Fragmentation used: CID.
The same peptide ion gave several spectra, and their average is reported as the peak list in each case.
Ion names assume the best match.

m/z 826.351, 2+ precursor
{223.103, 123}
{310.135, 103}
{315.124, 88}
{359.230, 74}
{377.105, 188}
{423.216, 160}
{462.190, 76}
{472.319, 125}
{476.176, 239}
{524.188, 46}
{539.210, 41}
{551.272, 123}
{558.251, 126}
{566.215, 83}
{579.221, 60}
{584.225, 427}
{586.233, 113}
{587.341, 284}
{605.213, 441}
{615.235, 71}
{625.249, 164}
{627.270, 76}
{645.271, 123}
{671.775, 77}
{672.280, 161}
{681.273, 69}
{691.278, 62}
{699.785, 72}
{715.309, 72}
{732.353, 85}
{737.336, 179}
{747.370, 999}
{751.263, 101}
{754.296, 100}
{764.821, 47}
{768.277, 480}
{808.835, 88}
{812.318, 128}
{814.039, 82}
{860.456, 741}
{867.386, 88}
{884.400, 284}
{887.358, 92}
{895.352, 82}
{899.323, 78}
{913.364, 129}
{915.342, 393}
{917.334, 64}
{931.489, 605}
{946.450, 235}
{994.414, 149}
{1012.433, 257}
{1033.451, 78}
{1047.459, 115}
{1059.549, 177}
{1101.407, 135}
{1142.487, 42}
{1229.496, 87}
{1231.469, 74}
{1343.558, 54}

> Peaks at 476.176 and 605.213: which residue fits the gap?
Taking the difference yields 129.037, in agreement with glutamate (E), residue mass 129.043.

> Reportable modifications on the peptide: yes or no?
Yes. Reportable: oxidation on M3.

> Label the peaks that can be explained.
y2 (223.103) | y3 (310.135) | internal GEQ (315.124) | b3 (377.105) | y4 (423.216) | internal FGEQ (462.190) | b4 (476.176) | internal M(+15.99)VEY (539.210) | y5 (551.272) | b5 (605.213) | y7 (737.336) | b6 (768.277) | y8-17 (867.386) | y8 (884.400) | a7 (887.358) | b7 (915.342) | y9 (1047.459) | b9 (1101.407)

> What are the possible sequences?
NDM(+15.99)VEYFGEQLSGF
Chance of being right: 0.99
Other candidates: nothing close

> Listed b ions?
b3, b4, b5, b6, b7 and b9.